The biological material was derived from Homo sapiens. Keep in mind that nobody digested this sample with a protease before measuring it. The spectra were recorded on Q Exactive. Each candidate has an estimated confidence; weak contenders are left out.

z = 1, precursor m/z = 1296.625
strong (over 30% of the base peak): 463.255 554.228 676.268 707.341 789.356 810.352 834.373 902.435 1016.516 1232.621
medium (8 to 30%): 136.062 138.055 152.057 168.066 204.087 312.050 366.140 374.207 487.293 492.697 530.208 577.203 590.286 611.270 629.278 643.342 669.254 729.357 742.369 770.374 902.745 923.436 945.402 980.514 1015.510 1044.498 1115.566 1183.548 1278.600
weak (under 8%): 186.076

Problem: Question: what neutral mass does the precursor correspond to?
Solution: By the relation M = (m/z − 1.00728) × 1, M is 1295.618 Da.

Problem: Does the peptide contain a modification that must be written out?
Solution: Yes. Mods: oxidation on M7.

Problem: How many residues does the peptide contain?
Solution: 11 residues long.

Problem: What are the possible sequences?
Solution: IPYSEPM[+15.9949]PLSF
Estimated confidence: 99%
Not ruled out: none close

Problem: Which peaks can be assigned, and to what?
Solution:
| m/z | ion |
|---|---|
| 374.207 | b3 |
| 463.255 | y4 |
| 590.286 | b5 |
| 643.342 | y6-CH4SO |
| 707.341 | y6 |
| 770.374 | b7-CH4SO |
| 834.373 | b7 |
| 923.436 | y8 |
| 980.514 | b9-CH4SO |
| 1016.516 | a9 |
| 1044.498 | b9 |
| 1183.548 | y10 |
| 1232.621 | precursor-CH4SO |
| 1278.600 | precursor-H2O |

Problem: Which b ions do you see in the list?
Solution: b3, b5, b7 and b9.

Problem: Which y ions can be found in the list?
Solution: y4, y6, y8 and y10.

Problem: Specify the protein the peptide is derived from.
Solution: Activating signal cointegrator 1 complex subunit 3 (ASCC3, Q8N3C0), residues 443 to 453.

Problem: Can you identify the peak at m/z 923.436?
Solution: m/z 923.436: y8, the last 8 residues (SEPMPLSF), charge 1+.